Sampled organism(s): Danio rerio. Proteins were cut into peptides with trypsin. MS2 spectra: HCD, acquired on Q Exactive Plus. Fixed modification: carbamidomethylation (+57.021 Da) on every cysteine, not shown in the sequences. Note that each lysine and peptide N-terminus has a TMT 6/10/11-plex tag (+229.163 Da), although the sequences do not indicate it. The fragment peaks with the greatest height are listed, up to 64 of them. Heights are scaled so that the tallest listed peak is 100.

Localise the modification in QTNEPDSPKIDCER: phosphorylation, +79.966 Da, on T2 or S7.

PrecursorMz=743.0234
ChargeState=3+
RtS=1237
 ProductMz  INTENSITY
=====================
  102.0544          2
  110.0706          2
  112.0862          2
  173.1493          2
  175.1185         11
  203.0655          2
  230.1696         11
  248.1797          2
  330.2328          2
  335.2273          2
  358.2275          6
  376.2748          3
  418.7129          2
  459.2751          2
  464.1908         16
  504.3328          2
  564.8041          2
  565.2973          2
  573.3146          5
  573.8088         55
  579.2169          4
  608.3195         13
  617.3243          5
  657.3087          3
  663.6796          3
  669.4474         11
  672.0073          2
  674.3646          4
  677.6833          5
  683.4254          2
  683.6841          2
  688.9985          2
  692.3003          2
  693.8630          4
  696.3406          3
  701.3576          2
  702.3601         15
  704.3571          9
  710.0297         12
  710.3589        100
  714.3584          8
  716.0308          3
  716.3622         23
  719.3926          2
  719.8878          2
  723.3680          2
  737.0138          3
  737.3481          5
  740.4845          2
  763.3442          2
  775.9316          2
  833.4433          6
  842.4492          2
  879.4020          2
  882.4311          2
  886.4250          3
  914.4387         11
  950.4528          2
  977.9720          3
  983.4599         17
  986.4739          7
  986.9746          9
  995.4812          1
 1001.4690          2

Agreement with b3 at 573.3146, b4 at 702.3601 and b6 at 914.4387 is found for S7 but not for T2. S7 bears the modification, and the peptide is QTNEPDS(+79.97)PKIDCER.

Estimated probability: 99%
Fragment annotation:
imm(E)	102.05
imm(R-NH3)	112.09
y1	175.12
whole tag	230.17
a1	330.23
b1	358.23
b2	459.28
y3	464.19
y7-H2O^2	564.80
y7-NH3^2	565.30
b3	573.31
y7^2	573.81
y4	579.22
y8-H3PO4^2	608.32
y8^2	657.31
a4	674.36
PKID internal	683.43
y5	692.30
b4	702.36
p-H3PO4^3	710.36
y10-H3PO4^2	714.36
b9-H3PO4^2	719.39
b9-H3PO4^2 iso1	719.89
p-H2O^3	737.01
p-NH3^3	737.35
y10^2	763.34
b10-H3PO4^2	775.93
b11-H3PO4^2	833.44
b11^2	882.43
y13-H3PO4^2	886.43
b6	914.44
b13-H3PO4^2	977.97
b7-H3PO4	983.46